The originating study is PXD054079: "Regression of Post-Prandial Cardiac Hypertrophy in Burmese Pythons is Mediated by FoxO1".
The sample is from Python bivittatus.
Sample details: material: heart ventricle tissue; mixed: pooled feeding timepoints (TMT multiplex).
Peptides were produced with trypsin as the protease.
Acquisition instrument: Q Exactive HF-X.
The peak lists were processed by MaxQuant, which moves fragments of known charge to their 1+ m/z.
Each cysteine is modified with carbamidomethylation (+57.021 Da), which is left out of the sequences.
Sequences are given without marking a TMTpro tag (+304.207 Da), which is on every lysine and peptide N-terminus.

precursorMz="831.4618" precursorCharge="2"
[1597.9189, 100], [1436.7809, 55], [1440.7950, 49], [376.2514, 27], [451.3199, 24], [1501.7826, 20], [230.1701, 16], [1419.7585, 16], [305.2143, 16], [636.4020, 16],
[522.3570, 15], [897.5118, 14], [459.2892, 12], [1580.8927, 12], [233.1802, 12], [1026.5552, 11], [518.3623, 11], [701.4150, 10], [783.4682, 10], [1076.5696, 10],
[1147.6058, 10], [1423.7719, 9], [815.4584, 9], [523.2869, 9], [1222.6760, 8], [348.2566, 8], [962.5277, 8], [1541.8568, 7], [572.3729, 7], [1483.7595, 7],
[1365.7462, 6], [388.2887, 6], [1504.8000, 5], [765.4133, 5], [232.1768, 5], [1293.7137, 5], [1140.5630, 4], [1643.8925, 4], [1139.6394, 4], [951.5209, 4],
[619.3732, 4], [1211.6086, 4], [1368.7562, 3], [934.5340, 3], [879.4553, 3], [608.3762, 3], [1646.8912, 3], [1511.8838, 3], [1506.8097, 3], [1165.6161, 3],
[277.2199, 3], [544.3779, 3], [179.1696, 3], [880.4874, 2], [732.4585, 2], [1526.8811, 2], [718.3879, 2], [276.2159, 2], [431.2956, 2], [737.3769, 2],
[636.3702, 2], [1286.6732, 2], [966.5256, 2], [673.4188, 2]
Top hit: AM[+15.9949]IENFNAK
P(correct): 99%
Alternative assignments: -
Modified residues: oxidation on M2
Precursor mass error: -0.8 ppm
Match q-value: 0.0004
Species: Python bivittatus
Observed mass: 1660.909 Da
Residues whose order the peaks leave open: none
Identified fragments:
y1: 451.32
y2: 522.36
y3: 636.40
y4: 783.47
y5: 897.51
y6: 1026.56
y7: 1139.64
y8: 1286.67
b1: 376.25
b2: 523.29
b3: 636.37
b4: 765.41
b5: 879.46
b7: 1140.56
b8: 1211.61
y3-17: 619.37
y5-17: 880.49
y8-64: 1222.68
b2-64: 459.29
b3-64: 572.37
b4-64: 701.42
b5-64: 815.46
b6-64: 962.53
b7-64: 1076.57
b8-64: 1147.61
a1: 348.26
a3: 608.38
whole tag: 305.21